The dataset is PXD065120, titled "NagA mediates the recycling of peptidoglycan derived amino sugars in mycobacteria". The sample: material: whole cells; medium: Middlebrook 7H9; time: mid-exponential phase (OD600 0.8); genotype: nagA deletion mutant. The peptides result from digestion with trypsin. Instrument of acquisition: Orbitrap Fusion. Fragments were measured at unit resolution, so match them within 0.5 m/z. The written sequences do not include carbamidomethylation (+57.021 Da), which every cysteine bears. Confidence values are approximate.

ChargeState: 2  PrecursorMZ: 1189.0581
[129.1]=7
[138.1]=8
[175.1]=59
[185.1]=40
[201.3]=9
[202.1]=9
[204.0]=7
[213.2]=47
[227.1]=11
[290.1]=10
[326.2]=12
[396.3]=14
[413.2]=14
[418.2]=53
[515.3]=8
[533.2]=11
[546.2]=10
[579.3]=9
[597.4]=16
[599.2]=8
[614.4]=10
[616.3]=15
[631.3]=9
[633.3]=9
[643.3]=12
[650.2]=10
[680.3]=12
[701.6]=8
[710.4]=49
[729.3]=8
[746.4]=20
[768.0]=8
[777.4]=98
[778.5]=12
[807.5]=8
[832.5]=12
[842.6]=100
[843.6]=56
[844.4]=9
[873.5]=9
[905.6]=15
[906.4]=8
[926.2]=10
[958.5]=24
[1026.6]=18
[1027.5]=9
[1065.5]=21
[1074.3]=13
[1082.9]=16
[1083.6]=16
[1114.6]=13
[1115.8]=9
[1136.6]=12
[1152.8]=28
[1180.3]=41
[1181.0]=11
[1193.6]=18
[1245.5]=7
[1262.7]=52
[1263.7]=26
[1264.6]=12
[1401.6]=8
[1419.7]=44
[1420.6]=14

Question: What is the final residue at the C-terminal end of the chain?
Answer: Residue: arginine (R).

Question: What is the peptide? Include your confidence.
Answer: IVLSNSNDDPEGACKPFDKDR, almost certain

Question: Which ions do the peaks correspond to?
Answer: y1 = 175.1, a2 = 185.1, b2 = 213.2, y2 = 290.1, b3 = 326.2, b4-NH3 = 396.3, b4 = 413.2, y3 = 418.2, y4-H2O = 515.3, y4 = 533.2, b6-NH3 = 597.4, b6 = 614.4, y5 = 680.3, b7-H2O or y12^2 = 710.4, y13^2 = 768.0, y6 = 777.4, y6 M+1 = 778.5, y15-H2O^2 = 873.5, y7 = 905.6, y7 M+1 = 906.4, y16^2 = 926.2, b9 = 958.5, y18^2 = 1026.6, y8 = 1065.5, y9 = 1136.6, precursor-H2O^2 = 1180.3, y10 = 1193.6, y12-H2O = 1401.6, y12 = 1419.7, y12 M+1 = 1420.6

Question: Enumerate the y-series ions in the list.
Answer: y1, y2, y3, y4, y5, y6, y7, y8, y9, y10, y12, y13, y16 and y18.

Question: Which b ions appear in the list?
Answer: b2, b3, b4, b6 and b9.

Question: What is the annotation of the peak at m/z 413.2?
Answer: m/z 413.2 is labelled b4, which refers to the first 4 residues (IVLS), charge 1+.

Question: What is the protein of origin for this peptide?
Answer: 3-oxoacyl-[acyl-carrier-protein] synthase 2 (MSMEG_4328, A0R0B5), residues 214 to 234.